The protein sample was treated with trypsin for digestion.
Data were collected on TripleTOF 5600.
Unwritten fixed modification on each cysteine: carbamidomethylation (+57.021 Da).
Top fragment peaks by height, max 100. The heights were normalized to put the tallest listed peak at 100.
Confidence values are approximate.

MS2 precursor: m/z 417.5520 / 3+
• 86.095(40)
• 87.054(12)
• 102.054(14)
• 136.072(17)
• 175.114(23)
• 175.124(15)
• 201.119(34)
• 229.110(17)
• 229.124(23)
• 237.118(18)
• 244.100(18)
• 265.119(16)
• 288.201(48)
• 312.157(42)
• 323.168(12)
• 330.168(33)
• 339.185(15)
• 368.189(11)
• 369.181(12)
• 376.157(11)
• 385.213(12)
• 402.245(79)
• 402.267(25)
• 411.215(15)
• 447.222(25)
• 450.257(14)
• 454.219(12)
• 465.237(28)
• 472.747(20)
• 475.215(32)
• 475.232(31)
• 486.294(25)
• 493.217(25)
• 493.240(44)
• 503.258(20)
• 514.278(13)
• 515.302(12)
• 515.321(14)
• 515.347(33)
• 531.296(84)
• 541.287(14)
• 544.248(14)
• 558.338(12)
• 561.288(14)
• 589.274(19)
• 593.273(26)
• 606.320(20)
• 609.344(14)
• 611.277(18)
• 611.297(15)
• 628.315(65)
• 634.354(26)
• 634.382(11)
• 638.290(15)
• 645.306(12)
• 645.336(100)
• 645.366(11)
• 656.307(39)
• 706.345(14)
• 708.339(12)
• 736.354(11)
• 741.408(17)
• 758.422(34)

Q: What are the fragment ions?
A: y2 +LR (288.201); y3 +N (402.245); y4 +E (531.296); y5 +N (645.336); y5^2 (323.168); y6 +L (758.422); b2 +VE (229.124); b3 +T (330.168); b4 +Y (493.240); b5 +L (606.320); y3-NH3 (385.213); y5-NH3 (628.315); y6-NH3 (741.408); y8-NH3^2 (503.258); b3-H2O (312.157); b4-H2O (475.215); a4 (465.237); internal-TY (265.119); Imm-L/I (86.095)

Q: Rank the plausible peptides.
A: VETYLNENLR (99%)

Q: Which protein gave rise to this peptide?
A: Structural maintenance of chromosomes protein 3 (SMC3, Q9UQE7), residues 828 to 837.

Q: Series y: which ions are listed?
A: y2, y3, y4, y5 and y6.

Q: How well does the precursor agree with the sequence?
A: Calculated m/z 417.5507 implies an error of +3.1 ppm.